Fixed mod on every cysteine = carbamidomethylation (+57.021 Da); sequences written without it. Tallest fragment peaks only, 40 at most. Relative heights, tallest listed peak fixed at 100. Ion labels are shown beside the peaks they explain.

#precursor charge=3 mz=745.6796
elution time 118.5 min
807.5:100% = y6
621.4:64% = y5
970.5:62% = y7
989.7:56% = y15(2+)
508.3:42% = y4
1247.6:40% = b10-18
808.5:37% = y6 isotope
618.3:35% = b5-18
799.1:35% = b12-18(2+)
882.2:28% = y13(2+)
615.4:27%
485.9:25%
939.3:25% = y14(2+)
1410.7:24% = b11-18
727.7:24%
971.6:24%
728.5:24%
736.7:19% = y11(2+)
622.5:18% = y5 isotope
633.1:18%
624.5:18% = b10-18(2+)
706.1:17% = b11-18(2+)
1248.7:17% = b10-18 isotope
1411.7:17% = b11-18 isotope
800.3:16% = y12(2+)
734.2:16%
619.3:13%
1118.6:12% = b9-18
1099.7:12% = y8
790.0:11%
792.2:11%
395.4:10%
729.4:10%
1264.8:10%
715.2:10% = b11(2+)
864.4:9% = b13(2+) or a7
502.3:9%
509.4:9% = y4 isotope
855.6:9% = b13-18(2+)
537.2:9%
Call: EQTNYQKDEEYWLDVFK 0.99
Elemental formula: C102H143N23O34
Calculated mass: 2234.0168 Da
Bond coverage: 10 of 16
Observed mass: 2234.017 Da

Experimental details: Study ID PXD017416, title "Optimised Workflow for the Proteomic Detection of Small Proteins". The biological material was derived from Bacillus subtilis subsp. subtilis str. 168. Experimental condition: strain: 168 trp+; material: cells; extract: trypsin digest; method: LTQ Orbitrap Elite, CID. Peptides were generated by digestion with trypsin. Fragmentation was done with CID. Fragments were measured at unit resolution, so match them within 0.5 m/z.